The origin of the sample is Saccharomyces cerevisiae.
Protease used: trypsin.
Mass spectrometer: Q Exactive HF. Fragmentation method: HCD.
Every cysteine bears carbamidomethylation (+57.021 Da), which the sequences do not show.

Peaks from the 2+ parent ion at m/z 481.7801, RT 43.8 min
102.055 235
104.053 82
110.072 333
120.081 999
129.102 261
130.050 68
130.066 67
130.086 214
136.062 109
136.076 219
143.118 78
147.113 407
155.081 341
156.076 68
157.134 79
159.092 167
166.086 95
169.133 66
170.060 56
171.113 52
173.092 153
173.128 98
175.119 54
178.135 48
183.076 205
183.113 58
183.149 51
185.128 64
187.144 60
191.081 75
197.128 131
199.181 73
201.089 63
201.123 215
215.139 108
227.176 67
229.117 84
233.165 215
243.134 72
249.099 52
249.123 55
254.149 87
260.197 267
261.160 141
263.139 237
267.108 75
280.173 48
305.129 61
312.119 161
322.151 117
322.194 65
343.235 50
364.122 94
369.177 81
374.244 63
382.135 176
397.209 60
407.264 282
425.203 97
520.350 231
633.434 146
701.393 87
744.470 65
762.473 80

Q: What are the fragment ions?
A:
mz,ion
147.113,y1
260.197,y2
407.264,y3
520.350,y4
633.434,y5
762.473,y6
201.089,b2
129.102,y1-H2O
130.086,y1-NH3
744.470,y6-H2O
183.076,b2-H2O
312.119,b3-H2O
425.203,b4-H2O
102.055,a1
173.092,a2
199.181,int(LL-CO)
215.139,int(EL-CO)
227.176,int(LL)
233.165,int(LF-CO)
243.134,int(EL)
261.160,int(LF)
374.244,int(LLF)
120.081,F immonium

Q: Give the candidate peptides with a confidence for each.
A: EAELLFLK
Assignment confidence: near certain, 99%

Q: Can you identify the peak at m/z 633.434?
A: The identity of the m/z 633.434 peak is y5: the last 5 residues (LLFLK), charge 1+.

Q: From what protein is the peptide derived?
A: Pre-mRNA-splicing factor SAD1 (SAD1, P43589), residues 430 to 437.